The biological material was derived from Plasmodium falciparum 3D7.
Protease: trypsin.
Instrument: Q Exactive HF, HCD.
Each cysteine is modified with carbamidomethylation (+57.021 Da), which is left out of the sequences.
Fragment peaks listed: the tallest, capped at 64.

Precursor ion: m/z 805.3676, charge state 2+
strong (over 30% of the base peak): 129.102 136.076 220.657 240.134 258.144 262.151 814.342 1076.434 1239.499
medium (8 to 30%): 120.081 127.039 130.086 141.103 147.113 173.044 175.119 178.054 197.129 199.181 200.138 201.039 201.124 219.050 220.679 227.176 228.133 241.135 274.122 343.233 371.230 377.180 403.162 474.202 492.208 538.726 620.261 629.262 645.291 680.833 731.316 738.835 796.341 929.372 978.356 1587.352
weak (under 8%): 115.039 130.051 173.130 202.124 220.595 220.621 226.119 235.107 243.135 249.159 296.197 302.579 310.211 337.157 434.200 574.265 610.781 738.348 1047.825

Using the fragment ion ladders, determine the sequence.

The precursor ion at m/z 805.3676 carries charge 2+, so its neutral mass is 1608.721 Da.

We read the y series from the C-terminus, starting from water plus a proton (19.018):
y1 175.119: +156.101 = R
y2 262.151: +87.032 = S
y3 377.180: +115.029 = D
y4 492.208: +115.028 = D
y5 629.262: +137.054 = H
y7 814.342: +185.080 = tentatively A + N, or G + Q, order unknown
y8 929.372: +115.030 = D
y9 1076.434: +147.062 = F
y10 1239.499: +163.065 = Y
MH+ - last y ion: 370.23 = an open gap

b series, read from the N-terminus, beginning at a proton (1.007):
b ion 258.144: +257.137 = tentatively E + K, or R + T, order unknown
b ion 371.230: +113.086 = L/I

These singly charged ions give only part of the sequence: <gap 257.137>LYFD<gap 185.080>HDDSR. I and L are not distinguished.

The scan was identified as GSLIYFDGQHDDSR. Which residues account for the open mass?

257.137: GSL, 257.138 by calculation
185.080: GQ, 185.080 by calculation
Whole peptide: calculated 1608.717 Da, measured 1608.721.

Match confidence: 0.99
Interpreted peaks:
- immonium F, 120.08
- immonium Y, 136.08
- int(SL-28), 173.13
- y1, 175.12
- int(LI-28), 199.18
- int(SL), 201.12
- int(LI), 227.18
- b3-18, 240.13
- b3, 258.14
- y2, 262.15
- a4, 343.23
- b4, 371.23
- y3, 377.18
- y4-18, 474.20
- y4, 492.21
- y9^2, 538.73
- y10^2, 620.26
- y5, 629.26
- y7-18, 796.34
- y7, 814.34
- y8, 929.37
- y9, 1076.43
- y10, 1239.50